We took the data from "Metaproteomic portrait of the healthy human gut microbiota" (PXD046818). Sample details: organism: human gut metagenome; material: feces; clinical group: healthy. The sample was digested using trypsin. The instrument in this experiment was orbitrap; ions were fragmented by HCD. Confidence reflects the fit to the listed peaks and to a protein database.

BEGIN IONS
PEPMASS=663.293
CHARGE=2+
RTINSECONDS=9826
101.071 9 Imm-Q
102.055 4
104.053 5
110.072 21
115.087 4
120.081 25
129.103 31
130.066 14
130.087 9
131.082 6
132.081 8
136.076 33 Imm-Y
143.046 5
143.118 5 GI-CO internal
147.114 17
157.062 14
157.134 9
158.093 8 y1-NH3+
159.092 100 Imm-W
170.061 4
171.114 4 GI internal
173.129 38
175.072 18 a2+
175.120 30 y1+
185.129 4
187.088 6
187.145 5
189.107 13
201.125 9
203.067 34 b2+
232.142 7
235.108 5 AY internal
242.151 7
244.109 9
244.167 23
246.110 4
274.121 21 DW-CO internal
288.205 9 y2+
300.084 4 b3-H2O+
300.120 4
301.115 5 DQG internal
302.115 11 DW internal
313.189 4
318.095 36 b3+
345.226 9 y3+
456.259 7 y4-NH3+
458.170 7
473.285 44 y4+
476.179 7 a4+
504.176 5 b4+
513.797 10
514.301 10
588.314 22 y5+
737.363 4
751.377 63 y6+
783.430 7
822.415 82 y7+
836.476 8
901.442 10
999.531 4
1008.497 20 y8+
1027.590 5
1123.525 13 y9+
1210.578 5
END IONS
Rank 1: SDDWAYDQGIR [99%]
Modifications: none
Formula: C57H80N16O21
Calculated monoisotopic mass: 1324.5684 Da
Intensity explained: 61%
Bonds covered: 9 of 10
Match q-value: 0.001
Specificity: one end was not made by the enzyme